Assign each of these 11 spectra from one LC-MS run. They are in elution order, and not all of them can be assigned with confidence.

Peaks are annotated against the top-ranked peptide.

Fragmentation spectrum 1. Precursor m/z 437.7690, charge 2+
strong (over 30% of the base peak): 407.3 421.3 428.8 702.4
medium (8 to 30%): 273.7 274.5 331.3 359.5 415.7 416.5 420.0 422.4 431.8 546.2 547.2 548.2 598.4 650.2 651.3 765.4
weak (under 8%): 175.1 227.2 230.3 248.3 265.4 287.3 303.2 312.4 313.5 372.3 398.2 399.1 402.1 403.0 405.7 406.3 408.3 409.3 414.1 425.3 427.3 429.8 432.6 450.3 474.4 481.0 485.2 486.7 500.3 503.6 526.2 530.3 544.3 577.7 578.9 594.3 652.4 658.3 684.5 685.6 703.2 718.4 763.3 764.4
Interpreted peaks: nothing assigned
Shortlist: unidentified
Measured neutral mass: 873.523 Da

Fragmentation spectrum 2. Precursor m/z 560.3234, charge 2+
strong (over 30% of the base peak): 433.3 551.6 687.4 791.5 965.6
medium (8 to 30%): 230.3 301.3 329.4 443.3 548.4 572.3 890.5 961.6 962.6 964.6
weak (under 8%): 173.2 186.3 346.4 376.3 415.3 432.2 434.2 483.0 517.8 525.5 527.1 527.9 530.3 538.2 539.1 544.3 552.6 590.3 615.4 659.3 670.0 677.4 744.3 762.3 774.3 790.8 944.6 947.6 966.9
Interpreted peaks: nothing assigned
Shortlist: no reliable match
Measured neutral mass: 1118.632 Da

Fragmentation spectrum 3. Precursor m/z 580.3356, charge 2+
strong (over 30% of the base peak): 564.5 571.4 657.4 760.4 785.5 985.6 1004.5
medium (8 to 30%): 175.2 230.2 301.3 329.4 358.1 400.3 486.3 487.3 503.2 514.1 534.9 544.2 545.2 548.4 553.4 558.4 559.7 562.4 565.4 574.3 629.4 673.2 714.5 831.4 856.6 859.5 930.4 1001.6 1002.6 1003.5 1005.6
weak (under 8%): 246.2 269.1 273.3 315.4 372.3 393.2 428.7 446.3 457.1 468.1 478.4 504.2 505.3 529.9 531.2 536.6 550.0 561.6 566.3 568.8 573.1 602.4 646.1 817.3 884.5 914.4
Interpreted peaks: y1 (175.2), y4 (503.2), y7 (760.4), y8 (859.5), b1 (301.3), b2 (400.3), b3 (487.3), b4 (544.2), b5 (657.4), b6 (785.5), b7 (856.6), b8 (985.6), y4-NH3 (486.3), a1 (273.3), a2 (372.3), a5 (629.4), precursor-H2O 2+ (571.4)
Shortlist:
1) (tmt)-AVSGLQAER, probability 99%
Monoisotopic mass: 1158.6560 Da
Precursor mass error: +0.6 ppm
Measured neutral mass: 1158.657 Da

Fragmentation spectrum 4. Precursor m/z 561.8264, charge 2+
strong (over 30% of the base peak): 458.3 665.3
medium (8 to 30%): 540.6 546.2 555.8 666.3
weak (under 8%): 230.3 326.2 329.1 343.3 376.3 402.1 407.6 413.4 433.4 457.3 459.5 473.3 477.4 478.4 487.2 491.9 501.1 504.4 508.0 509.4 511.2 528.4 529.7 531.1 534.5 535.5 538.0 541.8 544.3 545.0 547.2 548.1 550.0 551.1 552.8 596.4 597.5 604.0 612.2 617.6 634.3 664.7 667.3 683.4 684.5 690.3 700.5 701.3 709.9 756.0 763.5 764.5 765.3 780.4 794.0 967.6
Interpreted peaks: nothing assigned
Shortlist: no reliable match
Measured neutral mass: 1121.638 Da

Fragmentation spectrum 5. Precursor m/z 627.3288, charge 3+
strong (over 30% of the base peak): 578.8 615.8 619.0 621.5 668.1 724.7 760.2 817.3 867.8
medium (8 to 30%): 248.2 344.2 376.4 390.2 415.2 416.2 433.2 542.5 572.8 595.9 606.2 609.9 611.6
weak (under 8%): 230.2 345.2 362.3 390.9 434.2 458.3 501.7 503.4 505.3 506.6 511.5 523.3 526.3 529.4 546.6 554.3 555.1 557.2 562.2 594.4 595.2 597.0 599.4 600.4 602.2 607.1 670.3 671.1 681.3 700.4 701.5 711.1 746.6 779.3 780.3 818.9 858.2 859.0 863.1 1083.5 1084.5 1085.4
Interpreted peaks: nothing assigned
Shortlist: unassigned
Measured neutral mass: 1878.965 Da

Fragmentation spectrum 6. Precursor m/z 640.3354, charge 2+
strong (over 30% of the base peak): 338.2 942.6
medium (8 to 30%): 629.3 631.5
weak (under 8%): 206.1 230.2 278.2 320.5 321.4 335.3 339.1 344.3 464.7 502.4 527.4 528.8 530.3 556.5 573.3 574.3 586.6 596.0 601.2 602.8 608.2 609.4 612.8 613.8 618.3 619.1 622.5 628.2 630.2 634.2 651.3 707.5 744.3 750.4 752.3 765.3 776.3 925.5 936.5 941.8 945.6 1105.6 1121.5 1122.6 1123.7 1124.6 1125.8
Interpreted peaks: y2 (338.2), y5 (651.3), y6 (750.4), b1 (344.3), b2 (530.3), b3 (629.3), b6 (942.6), precursor-H2O 2+ (631.5), b3 iso1 (630.2)
Shortlist:
1) (tmt)-NWVPTDYR, probability 80%
Measured neutral mass: 1278.656 Da

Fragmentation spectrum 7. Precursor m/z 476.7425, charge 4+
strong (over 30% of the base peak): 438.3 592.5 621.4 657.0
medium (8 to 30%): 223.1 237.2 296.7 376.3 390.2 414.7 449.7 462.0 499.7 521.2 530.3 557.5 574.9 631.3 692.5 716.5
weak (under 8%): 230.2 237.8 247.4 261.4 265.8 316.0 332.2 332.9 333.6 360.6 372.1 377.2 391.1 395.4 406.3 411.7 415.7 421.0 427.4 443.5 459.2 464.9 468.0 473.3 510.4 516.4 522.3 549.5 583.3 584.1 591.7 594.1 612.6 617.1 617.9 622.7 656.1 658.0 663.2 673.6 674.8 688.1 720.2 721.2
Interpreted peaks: nothing assigned
Shortlist: no peptide assigned
Measured neutral mass: 1902.941 Da

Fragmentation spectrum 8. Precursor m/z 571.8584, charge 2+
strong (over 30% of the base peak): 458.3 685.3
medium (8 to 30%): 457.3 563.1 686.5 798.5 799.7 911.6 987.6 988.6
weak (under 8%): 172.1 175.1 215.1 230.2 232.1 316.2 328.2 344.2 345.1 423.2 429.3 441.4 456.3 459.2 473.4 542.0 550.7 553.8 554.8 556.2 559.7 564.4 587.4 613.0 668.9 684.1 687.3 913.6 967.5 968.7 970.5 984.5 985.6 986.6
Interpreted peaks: y1 (175.1), y2 (232.1), y4 (458.3), b1 (344.2), b2 (457.3), b4 (685.3), b5 (798.5), b6 (911.6), b7 (968.7), y3-NH3 (328.2), a1 (316.2), a2 (429.3), precursor-H2O 2+ (563.1), y4 iso1 (459.2), b5 iso1 (799.7)
Shortlist:
1) (tmt)-NILDLLGR, probability 95%
Monoisotopic mass: 1141.7022 Da
Precursor mass error: +0.0 ppm
From protein: Trafficking protein particle complex subunit 11 (PAPYR_5933, A0ABQ8UGJ9)
Measured neutral mass: 1141.702 Da

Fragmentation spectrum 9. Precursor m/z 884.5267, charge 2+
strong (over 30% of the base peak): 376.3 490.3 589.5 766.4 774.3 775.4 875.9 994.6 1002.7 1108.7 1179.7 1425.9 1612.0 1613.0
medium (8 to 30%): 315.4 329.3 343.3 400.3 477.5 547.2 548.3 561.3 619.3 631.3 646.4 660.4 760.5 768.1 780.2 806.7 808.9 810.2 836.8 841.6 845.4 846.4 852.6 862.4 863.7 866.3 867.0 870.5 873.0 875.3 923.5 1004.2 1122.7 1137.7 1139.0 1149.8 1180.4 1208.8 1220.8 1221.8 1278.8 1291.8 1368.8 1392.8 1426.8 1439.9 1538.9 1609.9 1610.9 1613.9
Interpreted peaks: y1 (376.3), y4 (631.3), y5 (760.5), y6 (923.5), y7 (994.6), y8 (1108.7), y9 (1221.8), y10 (1368.8), y11 (1439.9), b1 (329.3), b2 (400.3), b3 (547.2), b4 (660.4), b5 (774.3), b6 (845.4), b8 (1137.7), b9 (1208.8), b11 (1392.8), precursor-H2O 2+ (875.9), b6 iso1 (846.4)
Shortlist:
1) (tmt)-VAFLNAYEALAK(tmt), probability 99%
Monoisotopic mass: 1767.0337 Da
Precursor mass error: +2.9 ppm
From protein: Conserved oligomeric Golgi complex subunit 6 (PAPYR_7198, A0ABQ8UGU9)
Measured neutral mass: 1767.039 Da

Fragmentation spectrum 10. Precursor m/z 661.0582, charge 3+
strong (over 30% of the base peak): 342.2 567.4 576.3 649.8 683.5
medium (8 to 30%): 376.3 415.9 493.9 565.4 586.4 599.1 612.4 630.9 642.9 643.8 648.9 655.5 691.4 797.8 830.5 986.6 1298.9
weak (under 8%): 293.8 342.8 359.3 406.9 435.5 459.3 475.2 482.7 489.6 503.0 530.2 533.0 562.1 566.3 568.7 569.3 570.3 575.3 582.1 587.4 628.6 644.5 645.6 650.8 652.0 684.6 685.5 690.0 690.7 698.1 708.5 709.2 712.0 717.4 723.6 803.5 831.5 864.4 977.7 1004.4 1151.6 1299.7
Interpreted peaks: y1 (376.3), y3 (586.4), y4 (683.5), y4 2+ (342.2), y5 (830.5), y5 2+ (415.9), y6 (977.7), y7 2+ (533.0), b6 2+ (459.3), b7 (1004.4), b7 2+ (503.0), b8 (1151.6), b9 (1298.9), b9 2+ (649.8), y1-NH3 (359.3), b7-H2O (986.6), b7-H2O 2+ (493.9), b8-H2O 2+ (567.4), a3 or b8 2+ (576.3), y4 iso1 (684.6), y5 iso1 (831.5), b9 iso1 (1299.7)
Shortlist:
1) (tmt)-FNLALESFFPPLK(tmt), probability 95%
Monoisotopic mass: 1980.1490 Da
Precursor mass error: +1.9 ppm
From protein: Uncharacterized protein (PAPYR_871, A0ABQ8UUQ2)
Measured neutral mass: 1980.153 Da

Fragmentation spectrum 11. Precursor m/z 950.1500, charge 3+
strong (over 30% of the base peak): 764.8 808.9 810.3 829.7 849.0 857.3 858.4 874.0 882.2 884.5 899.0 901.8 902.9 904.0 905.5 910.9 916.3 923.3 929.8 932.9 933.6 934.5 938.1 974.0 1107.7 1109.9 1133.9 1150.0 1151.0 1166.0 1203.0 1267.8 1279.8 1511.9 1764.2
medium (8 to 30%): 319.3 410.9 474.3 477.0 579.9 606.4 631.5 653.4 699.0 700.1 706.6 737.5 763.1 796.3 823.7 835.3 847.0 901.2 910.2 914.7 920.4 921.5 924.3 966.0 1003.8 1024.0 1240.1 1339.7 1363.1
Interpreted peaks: nothing assigned
Shortlist: no peptide assigned
Measured neutral mass: 2847.428 Da

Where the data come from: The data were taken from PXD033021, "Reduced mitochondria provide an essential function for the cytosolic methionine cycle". The sample derives from Paratrimastix pyriformis. The sample: material: cells; tmt channels: differential centrifugation subcellular fractions (LOPIT). Digested with trypsin. Spectra were acquired by CID fragmentation; the instrument was Orbitrap Fusion. Fragment m/z values are accurate only to about 0.5.